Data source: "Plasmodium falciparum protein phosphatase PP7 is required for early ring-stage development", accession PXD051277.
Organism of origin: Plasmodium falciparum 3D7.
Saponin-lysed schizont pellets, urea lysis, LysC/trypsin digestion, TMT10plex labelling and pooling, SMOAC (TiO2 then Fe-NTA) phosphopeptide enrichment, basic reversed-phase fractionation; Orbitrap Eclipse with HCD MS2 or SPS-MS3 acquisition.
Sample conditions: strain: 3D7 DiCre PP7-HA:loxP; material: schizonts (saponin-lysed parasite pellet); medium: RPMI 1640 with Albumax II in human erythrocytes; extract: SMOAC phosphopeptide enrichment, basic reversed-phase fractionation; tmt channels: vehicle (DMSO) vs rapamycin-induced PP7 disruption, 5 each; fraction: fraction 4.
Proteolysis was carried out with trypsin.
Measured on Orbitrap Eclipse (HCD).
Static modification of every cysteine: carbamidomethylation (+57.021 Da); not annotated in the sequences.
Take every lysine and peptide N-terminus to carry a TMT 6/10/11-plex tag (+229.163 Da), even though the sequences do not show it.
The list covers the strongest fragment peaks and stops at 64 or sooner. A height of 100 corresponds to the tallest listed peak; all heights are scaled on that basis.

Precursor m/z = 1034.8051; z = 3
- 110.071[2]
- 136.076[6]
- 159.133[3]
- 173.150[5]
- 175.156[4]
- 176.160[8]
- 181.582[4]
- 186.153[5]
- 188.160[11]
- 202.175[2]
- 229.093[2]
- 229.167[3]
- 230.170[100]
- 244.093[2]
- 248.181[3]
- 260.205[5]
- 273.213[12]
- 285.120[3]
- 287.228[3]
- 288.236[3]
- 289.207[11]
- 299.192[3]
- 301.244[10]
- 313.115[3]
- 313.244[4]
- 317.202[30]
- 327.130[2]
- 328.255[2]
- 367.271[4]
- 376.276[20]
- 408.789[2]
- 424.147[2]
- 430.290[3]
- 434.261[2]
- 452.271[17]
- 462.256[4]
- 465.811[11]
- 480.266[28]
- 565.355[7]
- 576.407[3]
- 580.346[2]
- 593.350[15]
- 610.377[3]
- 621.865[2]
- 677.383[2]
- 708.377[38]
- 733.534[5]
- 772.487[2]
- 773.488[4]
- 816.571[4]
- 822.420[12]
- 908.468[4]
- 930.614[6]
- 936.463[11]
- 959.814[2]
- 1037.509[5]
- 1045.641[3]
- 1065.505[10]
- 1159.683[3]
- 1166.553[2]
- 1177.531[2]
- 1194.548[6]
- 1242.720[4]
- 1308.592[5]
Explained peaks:
230.170 intact tag
708.377 b4
317.202 b1
480.266 b2
376.276 y1
452.271 a2
593.350 b3
822.420 b5
936.463 b6
289.207 a1
1065.505 b7
565.355 a3
1194.548 b8
136.076 Imm-Y
930.614 y4-CH4SO
733.534 y2
1308.592 b9
1037.509 a7
367.271 y2²⁺
816.571 y3-CH4SO
908.468 a6
462.256 b2-H2O
1159.683 y6-CH4SO
1045.641 y5-CH4SO
1166.553 a8
229.093 int NN
244.093 int NE
1177.531 b8-NH3
Possible peptides:
#1 SYLDNNEENS[Phospho]EQM[Oxidation]NDNM[Oxidation]KK 0.99
Elemental formula: C115[13C]12H204N30[15N]3O50PS2
Calculated monoisotopic mass: 3101.3927 Da
Bonds covered: 11 of 18
Taxon: Plasmodium falciparum
Residues the ladder does not order: S10-M17